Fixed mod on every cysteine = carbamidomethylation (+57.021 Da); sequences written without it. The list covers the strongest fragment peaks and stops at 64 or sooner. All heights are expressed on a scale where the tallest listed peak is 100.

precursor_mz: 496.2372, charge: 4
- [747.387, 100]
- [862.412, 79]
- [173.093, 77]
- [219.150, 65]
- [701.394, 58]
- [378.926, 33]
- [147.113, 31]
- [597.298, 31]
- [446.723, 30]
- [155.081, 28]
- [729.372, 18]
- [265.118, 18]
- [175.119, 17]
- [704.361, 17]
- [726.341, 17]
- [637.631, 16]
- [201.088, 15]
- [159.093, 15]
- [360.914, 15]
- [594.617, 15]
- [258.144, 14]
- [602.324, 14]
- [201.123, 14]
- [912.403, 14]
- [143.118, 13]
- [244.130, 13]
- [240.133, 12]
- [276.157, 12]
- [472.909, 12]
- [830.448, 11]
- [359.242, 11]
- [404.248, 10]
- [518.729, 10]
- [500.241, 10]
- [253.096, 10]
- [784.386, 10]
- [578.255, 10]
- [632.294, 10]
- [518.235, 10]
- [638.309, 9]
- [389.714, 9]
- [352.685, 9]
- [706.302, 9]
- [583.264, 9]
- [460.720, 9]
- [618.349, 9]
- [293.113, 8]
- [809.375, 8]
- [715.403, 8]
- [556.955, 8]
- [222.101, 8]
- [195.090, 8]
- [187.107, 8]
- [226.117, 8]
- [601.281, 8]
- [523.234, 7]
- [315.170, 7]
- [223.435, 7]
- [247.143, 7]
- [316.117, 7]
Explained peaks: 147.11 = y1, 276.16 = y2, 404.25 = y3, 747.39 = y6, 862.41 = y7, 500.24 = y8++, 784.39 = y12++, 594.62 = y14+++, 637.63 = y15+++, 201.09 = b2, 316.12 = b3, 258.14 = y2-H2O, 729.37 = y6-H2O, 173.09 = a2, 159.09 = immonium W
Candidates, best first:
* AEDVRPEWHDLDDKEK: 99%
Mods: none
Formula: C85H128N24O31
Explained intensity: 40%
Cleavages seen: 10 of 15

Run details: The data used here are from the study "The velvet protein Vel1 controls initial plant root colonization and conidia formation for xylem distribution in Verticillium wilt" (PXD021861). Source organism: Verticillium dahliae JR2. Experimental condition: strain: JR2; material: mycelium; medium: potato dextrose medium; time: 72 h growth; extract: GFP-Trap affinity pull-down. Proteolysis: trypsin. Analysis was carried out on Q Exactive HF. Fragment peaks have been charge-reduced to 1+ wherever their charge could be determined.